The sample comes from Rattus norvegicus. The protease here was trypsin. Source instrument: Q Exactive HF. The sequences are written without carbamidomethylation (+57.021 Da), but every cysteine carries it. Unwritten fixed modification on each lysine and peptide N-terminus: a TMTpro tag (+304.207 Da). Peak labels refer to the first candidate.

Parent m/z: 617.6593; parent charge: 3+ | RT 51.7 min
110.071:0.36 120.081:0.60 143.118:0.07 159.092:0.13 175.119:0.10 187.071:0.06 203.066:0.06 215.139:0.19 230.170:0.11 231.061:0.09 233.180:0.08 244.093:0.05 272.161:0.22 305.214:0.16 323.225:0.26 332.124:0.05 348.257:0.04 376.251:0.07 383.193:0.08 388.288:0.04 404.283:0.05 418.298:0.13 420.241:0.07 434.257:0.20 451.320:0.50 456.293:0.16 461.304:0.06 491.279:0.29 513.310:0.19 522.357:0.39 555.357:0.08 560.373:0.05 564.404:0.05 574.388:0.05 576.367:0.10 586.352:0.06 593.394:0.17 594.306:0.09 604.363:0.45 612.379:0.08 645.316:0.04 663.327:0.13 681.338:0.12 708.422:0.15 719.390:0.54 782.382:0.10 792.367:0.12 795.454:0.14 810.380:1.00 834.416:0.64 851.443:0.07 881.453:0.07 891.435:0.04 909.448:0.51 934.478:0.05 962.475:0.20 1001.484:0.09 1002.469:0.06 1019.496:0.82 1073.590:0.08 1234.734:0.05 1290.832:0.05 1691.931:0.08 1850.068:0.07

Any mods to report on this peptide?
No, nothing to report.

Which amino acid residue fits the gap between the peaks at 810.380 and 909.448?
Gap of 99.068 observed, consistent with residue mass 99.068 for valine (V).

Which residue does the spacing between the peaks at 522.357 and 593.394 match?
Between the peaks lies a gap of 71.037, matching alanine (A), for which the residue mass is 71.037.

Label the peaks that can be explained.
* 120.08 = immonium F
* 305.21 = whole tag
* 420.24 = b1
* 451.32 = y1
* 522.36 = y2
* 576.37 = y3-17
* 593.39 = y3
* 594.31 = b3
* 663.33 = b4-18
* 681.34 = b4
* 708.42 = y4
* 782.38 = a5
* 792.37 = b5-18
* 795.45 = y5
* 810.38 = b5
* 881.45 = a6
* 891.44 = b6-18
* 909.45 = b6

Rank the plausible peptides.
DSSSEVFSDAAK (near certain)

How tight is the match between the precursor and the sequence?
Error +0.3 ppm vs. calculated m/z 617.6591.